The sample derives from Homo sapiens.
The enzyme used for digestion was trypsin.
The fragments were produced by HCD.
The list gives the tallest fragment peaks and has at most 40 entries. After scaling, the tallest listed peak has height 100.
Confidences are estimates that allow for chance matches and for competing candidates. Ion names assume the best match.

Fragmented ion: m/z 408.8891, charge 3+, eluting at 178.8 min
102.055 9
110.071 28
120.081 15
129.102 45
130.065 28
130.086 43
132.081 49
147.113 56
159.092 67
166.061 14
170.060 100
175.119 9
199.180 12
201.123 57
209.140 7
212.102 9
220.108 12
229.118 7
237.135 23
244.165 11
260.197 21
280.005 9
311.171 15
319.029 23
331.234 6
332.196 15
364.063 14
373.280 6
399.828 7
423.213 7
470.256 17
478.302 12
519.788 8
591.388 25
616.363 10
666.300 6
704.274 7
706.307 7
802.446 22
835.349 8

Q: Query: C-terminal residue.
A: Lysine, symbol K.

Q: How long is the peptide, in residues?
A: Residue count: 9.

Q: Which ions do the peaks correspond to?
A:
  147.113 y1 +K
  260.197 y2 +I
  373.280 y3 +L
  616.363 y5 +NE
  802.446 y6 +W
  470.256 y7^2+ +H
  519.788 y8^2+ +V
  423.213 b3 +WVH
  129.102 y1-H2O
  130.086 y1-NH3
  706.307 b5-NH3
  835.349 b6-NH3
  102.055 imm E
  110.071 imm H
  159.092 imm W

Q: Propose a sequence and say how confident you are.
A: WVHWNELIK 99%